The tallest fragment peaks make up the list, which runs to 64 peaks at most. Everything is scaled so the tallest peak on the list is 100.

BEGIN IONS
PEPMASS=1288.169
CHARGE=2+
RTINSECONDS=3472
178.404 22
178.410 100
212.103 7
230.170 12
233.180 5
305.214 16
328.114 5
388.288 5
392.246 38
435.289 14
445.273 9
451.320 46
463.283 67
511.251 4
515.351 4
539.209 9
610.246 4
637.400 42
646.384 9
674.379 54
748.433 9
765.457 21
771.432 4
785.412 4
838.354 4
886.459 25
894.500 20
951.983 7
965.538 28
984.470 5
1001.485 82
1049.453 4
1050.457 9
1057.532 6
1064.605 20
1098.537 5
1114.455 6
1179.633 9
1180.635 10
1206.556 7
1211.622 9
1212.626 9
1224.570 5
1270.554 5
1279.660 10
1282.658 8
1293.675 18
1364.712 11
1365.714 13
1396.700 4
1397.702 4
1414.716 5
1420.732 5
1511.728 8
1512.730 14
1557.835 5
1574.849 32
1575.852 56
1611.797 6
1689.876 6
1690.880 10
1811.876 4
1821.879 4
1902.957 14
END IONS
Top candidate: (tmtpro)-SAPNPDDPLANDVAEQWK(tmtpro) - 0.99
Mods: a TMTpro tag on the N-terminus and a TMTpro tag on K18
Theoretical neutral mass: 2574.3211 Da
Matched intensity: 74%
Cleavages seen: 16 of 17
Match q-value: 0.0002
From protein: Ubiquitin-conjugating enzyme E2 N (UBE2N, P61088)
Residues: 113-130
Taxon: Homo sapiens
Neutral mass: 2574.323 Da
Termini: one end was not made by the enzyme
Order not shown by the fragments: P3-N4
Ions assigned: y1 = 451.320 | y2 = 637.400 | y3 = 765.457 | y4 = 894.500 | y5 = 965.538 | y6 = 1064.605 | y7 = 1179.633 | y8 = 1293.675 | y9 = 1364.712 | y11 = 1574.849 | y12 = 1689.876 | b1 = 392.246 | b2 = 463.283 | b4 = 674.379 | b5 = 771.432 | b6 = 886.459 | b7 = 1001.485 | b8 = 1098.537 | b9 = 1211.622 | b10 = 1282.658 | b11 = 1396.700 | b12 = 1511.728 | y3-NH3 = 748.433 | y11-NH3 = 1557.835 | b2-H2O = 445.273 | a2 = 435.289 | a4 = 646.384 | precursor-NH3²⁺ = 1279.660 | int. PN = 212.103 | int. PDD = 328.114 | int. PLAND = 511.251 | int. PNPDD = 539.209 | intact tag = 305.214 | y7 isotope = 1180.635 | b9 isotope = 1212.626 | y9 isotope = 1365.714 | b11 isotope = 1397.702 | y11 isotope = 1575.852 | y12 isotope = 1690.880

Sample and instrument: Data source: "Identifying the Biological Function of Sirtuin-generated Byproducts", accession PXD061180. This one is from Homo sapiens. Conditions of this sample: strain: HCT116; material: cell lysate; extract: soluble fraction after 48-58 °C heat gradient; multiplexed treatments: water control, O-acetyl-ADP-ribose, ADP-ribose, nicotinamide, NAD, AMP (1 mM each). The proteins had been digested by trypsin. Acquired on Orbitrap Fusion Lumos with HCD.